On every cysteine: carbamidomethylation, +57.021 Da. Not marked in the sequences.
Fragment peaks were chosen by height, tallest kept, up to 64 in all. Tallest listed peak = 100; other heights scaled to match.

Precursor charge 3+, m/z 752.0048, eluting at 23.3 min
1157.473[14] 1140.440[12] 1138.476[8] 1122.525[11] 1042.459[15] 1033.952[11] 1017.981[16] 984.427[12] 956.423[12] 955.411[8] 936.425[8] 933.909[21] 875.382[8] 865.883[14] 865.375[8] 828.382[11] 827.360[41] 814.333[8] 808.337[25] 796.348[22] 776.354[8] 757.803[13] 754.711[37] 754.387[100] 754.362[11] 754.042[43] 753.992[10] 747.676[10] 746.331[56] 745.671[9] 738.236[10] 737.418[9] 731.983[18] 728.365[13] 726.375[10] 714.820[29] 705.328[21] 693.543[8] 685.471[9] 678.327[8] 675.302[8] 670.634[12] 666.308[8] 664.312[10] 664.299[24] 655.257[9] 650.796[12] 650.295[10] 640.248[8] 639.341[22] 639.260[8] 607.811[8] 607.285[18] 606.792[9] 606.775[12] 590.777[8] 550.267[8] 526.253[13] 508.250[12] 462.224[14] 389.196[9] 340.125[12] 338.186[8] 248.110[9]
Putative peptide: TSVTHISFSHDSQYMATADR
Confidence in the match: very high
Other candidates: none
PTMs: none
Share of listed intensity explained: 32%
Bond coverage: 10 of 19
Precursor neutral mass: 2252.993 Da
Stretches of unproven order: T1-T4, F8-H10, M15-A16, T17-R20
Peak annotations:
1157.473[14] [y10] 1140.440[12] [y10-NH3] 1138.476[8] [?] 1122.525[11] [?] 1042.459[15] [y9] 1033.952[11] [?] 1017.981[16] [?] 984.427[12] [?] 956.423[12] [?] 955.411[8] [y8] 936.425[8] [?] 933.909[21] [?] 875.382[8] [?] 865.883[14] [?] 865.375[8] [?] 828.382[11] [?] 827.360[41] [y7] 814.333[8] [?] 808.337[25] [y14(2+)] 796.348[22] [?] 776.354[8] [?] 757.803[13] [?] 754.711[37] [?] 754.387[100] [?] 754.362[11] [?] 754.042[43] [?] 753.992[10] [?] 747.676[10] [?] 746.331[56] [parent-NH3(3+)] 745.671[9] [?] 738.236[10] [?] 737.418[9] [?] 731.983[18] [?] 728.365[13] [?] 726.375[10] [b7] 714.820[29] [?] 705.328[21] [b13-H2O(2+)] 693.543[8] [?] 685.471[9] [?] 678.327[8] [?] 675.302[8] [?] 670.634[12] [?] 666.308[8] [?] 664.312[10] [y6] 664.299[24] [?] 655.257[9] [?] 650.796[12] [b12(2+)+i] 650.295[10] [b12(2+)] 640.248[8] [?] 639.341[22] [b6] 639.260[8] [y11-NH3(2+)] 607.811[8] [?] 607.285[18] [?] 606.792[9] [b11(2+)] 606.775[12] [?] 590.777[8] [?] 550.267[8] [?] 526.253[13] [b5] 508.250[12] [b5-H2O] 462.224[14] [y4] 389.196[9] [b4] 340.125[12] [?] 338.186[8] [?] 248.110[9] [?]

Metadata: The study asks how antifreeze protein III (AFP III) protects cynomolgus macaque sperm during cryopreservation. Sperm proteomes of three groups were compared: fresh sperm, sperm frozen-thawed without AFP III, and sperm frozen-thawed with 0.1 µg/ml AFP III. Sample details: organism: Macaca fascicularis; material: sperm. The digest was prepared with trypsin. Instrument for these spectra: timsTOF Pro.